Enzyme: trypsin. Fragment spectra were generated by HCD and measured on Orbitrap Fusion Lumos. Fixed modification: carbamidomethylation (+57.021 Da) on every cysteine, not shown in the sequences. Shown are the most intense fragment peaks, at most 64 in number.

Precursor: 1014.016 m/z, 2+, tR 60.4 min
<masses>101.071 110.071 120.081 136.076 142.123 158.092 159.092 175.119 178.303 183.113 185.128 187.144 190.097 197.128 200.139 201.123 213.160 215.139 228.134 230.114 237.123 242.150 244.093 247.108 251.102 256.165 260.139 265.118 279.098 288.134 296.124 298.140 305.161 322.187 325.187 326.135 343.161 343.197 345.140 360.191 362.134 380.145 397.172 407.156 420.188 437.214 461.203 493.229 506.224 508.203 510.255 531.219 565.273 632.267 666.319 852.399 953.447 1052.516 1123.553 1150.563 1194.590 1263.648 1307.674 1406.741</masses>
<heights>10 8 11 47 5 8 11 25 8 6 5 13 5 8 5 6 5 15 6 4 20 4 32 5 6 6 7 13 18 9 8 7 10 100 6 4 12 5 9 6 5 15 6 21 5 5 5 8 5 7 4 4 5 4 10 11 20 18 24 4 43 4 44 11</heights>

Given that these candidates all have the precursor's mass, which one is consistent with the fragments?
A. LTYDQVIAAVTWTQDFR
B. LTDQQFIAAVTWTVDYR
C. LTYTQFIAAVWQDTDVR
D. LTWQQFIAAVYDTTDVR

Select A (LTYDQVIAAVTWTQDFR). The matched b and y ions number 14 for A, 2 for B, 2 for C and 2 for D.

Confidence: 99%
What each peak is: 101.071 = imm(Q); 120.081 = imm(F); 136.076 = imm(Y); 158.092 = y1-NH3; 159.092 = imm(W); 175.119 = y1; 183.113 = int VT-H2O; 185.128 = int IA; 187.144 = a2; 197.128 = b2-H2O; 200.139 = int QV-CO; 201.123 = int VT; 213.160 = int VI; 215.139 = b2; 228.134 = int QV; 230.114 = int TQ; 237.123 = int TY-CO; 242.150 = int AAV; 244.093 = int DQ; 247.108 = int TY-H2O; 251.102 = int YD-CO; 256.165 = int IAA; 260.139 = int TW-CO; 265.118 = int TY; 279.098 = int YD; 288.134 = int TW; 305.161 = y2-NH3; 322.187 = y2; 343.161 = int DQV; 343.197 = int AAVT; 345.140 = int TQD; 360.191 = b3-H2O; 362.134 = int TYD-H2O; 380.145 = int TYD; 407.156 = int YDQ; 420.188 = y3-NH3; 437.214 = y3; 493.229 = b4; 506.224 = int YDQV; 508.203 = int TYDQ; 531.219 = int WTQD; 565.273 = y4; 666.319 = y5; 852.399 = y6; 953.447 = y7; 1052.516 = y8; 1123.553 = y9; 1194.590 = y10; 1307.674 = y11; 1406.741 = y12